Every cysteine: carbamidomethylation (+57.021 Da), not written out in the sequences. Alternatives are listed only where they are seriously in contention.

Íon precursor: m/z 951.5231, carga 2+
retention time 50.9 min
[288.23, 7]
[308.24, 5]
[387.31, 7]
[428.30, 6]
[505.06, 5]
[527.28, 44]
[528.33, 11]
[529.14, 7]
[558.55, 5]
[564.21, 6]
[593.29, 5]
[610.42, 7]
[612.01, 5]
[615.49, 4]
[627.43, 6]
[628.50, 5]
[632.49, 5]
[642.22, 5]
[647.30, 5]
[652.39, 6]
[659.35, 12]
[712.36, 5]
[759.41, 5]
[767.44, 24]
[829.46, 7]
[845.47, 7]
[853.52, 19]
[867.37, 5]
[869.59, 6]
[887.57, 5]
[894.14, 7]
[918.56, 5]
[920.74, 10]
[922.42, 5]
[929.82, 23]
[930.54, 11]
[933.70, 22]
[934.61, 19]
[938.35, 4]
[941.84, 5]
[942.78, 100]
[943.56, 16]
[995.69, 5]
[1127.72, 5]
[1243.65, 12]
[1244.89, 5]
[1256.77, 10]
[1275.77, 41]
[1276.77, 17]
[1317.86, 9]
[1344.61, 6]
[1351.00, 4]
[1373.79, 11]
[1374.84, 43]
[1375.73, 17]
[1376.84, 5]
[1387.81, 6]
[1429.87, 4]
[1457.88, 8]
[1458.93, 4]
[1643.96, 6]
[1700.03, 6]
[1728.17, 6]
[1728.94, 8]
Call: QITGARPWYAVTIGNVR (fairly high)
Mass error: +2.4 ppm
Matched intensity: 36%
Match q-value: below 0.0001
Observed mass: 1901.032 Da
Identified fragments:
428.30 y4-NH3
558.55 y5
610.42 b6-NH3
627.43 b6
659.35 y6
829.46 y8
887.57 y16++
942.78 precursor-H2O++
1127.72 b10-NH3
1243.65 b11
1275.77 y11
1276.77 y11 13C
1344.61 b12
1429.87 a13
1457.88 b13
1458.93 b13 13C
1643.96 y15-NH3
1700.03 a16

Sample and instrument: The sample originates from Cutibacterium granulosum DSM 20700. Digestion enzyme: trypsin. Fragment spectra were generated by CID and measured on Orbitrap Fusion Lumos. Low-resolution MS/MS; allow 0.5 m/z on fragment masses.